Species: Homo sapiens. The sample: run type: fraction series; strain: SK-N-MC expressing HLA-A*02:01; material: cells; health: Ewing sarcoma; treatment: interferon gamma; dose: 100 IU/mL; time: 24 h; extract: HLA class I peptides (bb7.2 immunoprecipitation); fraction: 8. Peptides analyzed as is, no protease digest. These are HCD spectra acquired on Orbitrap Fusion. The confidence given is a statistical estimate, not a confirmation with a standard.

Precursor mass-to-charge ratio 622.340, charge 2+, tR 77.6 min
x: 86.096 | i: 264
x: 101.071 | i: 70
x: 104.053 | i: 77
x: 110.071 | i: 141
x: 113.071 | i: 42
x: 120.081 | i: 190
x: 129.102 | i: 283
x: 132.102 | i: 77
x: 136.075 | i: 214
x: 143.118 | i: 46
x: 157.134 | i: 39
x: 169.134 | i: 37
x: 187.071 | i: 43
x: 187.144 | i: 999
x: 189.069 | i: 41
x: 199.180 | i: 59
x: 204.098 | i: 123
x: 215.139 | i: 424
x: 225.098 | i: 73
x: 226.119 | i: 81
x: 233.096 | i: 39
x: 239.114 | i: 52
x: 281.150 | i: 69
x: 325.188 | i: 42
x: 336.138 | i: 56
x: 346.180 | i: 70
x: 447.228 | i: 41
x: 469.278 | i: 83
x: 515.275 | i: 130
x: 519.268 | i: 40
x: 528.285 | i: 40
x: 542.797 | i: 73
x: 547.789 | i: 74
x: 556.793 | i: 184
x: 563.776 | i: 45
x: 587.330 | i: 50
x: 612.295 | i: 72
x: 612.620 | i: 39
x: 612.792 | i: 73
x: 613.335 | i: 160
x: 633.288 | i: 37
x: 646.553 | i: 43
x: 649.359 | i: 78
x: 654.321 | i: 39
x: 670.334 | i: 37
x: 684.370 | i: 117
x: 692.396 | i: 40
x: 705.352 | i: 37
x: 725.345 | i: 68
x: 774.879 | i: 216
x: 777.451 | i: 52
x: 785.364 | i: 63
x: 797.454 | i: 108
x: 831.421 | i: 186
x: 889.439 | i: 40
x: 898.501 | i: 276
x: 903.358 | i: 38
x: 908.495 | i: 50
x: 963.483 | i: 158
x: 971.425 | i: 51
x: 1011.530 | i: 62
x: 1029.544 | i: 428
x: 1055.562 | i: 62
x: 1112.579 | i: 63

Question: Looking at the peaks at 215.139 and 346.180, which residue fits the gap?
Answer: Observed difference: 131.041. Matching residue: methionine (M). Residue mass: 131.040.

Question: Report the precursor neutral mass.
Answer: A neutral mass of 1242.665 Da follows from (m/z − 1.00728) × 2.

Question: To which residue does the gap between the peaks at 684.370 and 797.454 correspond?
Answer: The match is leucine or isoleucine (L/I): gap 113.084, residue mass 113.084.

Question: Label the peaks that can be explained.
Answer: 132.102 = y1 | 469.278 = y4 | 684.370 = y6 | 797.454 = y7 | 898.501 = y8 | 1029.544 = y9 | 515.275 = y9++ | 215.139 = b2 | 346.180 = b3 | 447.228 = b4 | 1112.579 = b10 | 556.793 = b10++ | 1011.530 = y9-H2O | 547.789 = b10-H2O++ | 187.144 = a2 | 613.335 = parent-H2O++ | 225.098 = int. HS | 233.096 = int. MT | 239.114 = int. TH | 86.096 = Imm-L/I | 104.053 = Imm-M | 110.071 = Imm-H

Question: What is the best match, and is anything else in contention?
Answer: TLMTLNTHSLL (99%)

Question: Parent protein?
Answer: NADH-ubiquinone oxidoreductase chain 4L (MT-ND4L, P03901), residues 45 to 55.

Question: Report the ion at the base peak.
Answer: Ion: a2. m/z: 187.144. Corresponds to the first 2 residues (TL), charge 1+, minus CO.